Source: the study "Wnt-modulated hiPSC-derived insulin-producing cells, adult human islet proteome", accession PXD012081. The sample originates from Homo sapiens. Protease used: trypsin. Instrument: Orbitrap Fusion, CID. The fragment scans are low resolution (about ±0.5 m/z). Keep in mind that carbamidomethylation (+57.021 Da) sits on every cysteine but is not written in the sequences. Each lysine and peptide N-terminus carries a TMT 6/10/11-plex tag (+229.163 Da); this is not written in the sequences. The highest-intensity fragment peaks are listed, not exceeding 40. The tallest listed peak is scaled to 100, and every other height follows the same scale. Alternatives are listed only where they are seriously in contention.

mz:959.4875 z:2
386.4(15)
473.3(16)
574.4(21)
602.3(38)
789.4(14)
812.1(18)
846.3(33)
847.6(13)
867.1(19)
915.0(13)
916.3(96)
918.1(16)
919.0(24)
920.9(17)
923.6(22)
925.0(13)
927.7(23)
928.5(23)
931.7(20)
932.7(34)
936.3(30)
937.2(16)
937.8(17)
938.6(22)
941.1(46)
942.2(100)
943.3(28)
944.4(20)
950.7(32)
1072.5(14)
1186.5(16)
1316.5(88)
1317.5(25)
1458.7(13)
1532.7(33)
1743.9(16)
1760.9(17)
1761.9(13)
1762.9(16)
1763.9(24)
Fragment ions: b2+ (386.4) | b3+ (473.3) | b4+ (602.3) | b6+ (812.1) | y8+ (846.3) | precursor-H2O++ (950.7) | b8+ (1072.5) | b9+ (1186.5) | y12+ (1316.5) | y12+ isotope (1317.5) | b13+ (1458.7) | y14+ (1532.7) | b15+ (1743.9)
Top hit: GVSEPLMENGSGAWVR
Posterior probability: 99%
From protein: Lysosomal alpha-mannosidase (MAN2B1, O00754) | Location: 824-839 | Species: Homo sapiens | Order not fixed by the main ion series: G1-V2, P5-L6, M7-E8, G10-A13, W14-V15